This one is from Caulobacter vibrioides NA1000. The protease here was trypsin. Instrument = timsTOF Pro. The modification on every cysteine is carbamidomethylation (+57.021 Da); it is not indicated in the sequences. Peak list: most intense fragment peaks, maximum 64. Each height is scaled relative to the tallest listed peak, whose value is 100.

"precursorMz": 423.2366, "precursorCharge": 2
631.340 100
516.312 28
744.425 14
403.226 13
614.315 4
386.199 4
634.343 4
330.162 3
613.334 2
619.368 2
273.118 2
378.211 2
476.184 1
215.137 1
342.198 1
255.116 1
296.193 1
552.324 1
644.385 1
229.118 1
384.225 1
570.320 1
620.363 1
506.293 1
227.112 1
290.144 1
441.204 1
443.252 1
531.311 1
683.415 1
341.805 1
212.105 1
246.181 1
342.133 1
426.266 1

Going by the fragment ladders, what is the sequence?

Converting the precursor at m/z 423.2366 (2+) to neutral mass gives 844.459 Da.

Here is the y series, read from the C-terminus and starting from water plus a proton (19.018):
y2 290.144: +271.126 = maybe D + R; order not shown
y3 403.226: +113.082 = L/I
y4 516.312: +113.086 = L/I
y5 631.340: +115.028 = D
y6 744.425: +113.085 = L/I
Last y ion to MH+: 101.04 = T

b series read N-terminus first; origin at a proton (1.007):
b2 215.137: +214.130 = maybe L/I + T; order not shown
b3 330.162: +115.025 = D
b4 443.252: +113.090 = L/I
Whole peptide (MH+, less water) minus the last b ion: 384.20 = an unassigned stretch

Partial sequence: TLDLL[gap 271.126]. Mass does not tell L from I, so L stands for either.

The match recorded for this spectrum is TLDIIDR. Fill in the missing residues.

- DR: calculated 271.128, observed 271.126
Total: 844.465 Da calculated, 844.459 Da from the precursor.

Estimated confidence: very strong
Peak identities:
mz,ion
215.137,b2
229.118,LD internal
273.118,y2-NH3
290.144,y2
330.162,b3
342.198,LDI internal
386.199,y3-NH3
403.226,y3
443.252,b4
516.312,y4
613.334,y5-H2O
614.315,y5-NH3
631.340,y5
744.425,y6